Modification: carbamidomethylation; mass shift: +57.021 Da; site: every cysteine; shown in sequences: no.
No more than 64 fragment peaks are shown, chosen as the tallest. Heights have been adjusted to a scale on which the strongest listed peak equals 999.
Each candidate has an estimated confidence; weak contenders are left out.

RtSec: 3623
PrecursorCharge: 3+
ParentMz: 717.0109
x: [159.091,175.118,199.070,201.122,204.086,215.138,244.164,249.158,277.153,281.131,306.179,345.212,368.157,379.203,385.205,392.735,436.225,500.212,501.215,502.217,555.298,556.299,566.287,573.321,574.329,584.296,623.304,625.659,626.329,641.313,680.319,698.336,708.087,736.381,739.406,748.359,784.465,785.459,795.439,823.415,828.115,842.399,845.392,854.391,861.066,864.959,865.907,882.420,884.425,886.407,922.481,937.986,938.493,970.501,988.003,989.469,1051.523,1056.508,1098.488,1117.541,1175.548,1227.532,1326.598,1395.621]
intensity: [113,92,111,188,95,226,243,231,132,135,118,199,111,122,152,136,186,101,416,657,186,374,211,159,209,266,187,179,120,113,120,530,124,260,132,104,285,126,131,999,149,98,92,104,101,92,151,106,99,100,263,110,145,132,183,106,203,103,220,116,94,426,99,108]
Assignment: SPLSPDTPSSEEVSYEVTPK, probability 98%
Formula: C93H145N21O37; Intensity explained: 37%; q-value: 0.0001; Taxon: Homo sapiens; Neutral mass: 2148.011 Da; Order not shown by the fragments: S1-S4, P5-T7, P8-S9, S10-E11, E16-V17, P19-K20
Fragment assignments: y2 244.164, y3 345.212, b4 385.205, y5-NH3 556.299, y5 573.321, b7-H2O 680.319, b7 698.336, y6 736.381, y7 823.415, b9 882.420, y8 922.481, y9 1051.523, b11 1098.488, b12 1227.532, b13 1326.598, b14-H2O 1395.621

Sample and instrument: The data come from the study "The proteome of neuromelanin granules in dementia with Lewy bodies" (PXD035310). Sample origin: Homo sapiens. Proteolytic enzyme: trypsin. Instrument and fragmentation method: Orbitrap Fusion Lumos, HCD.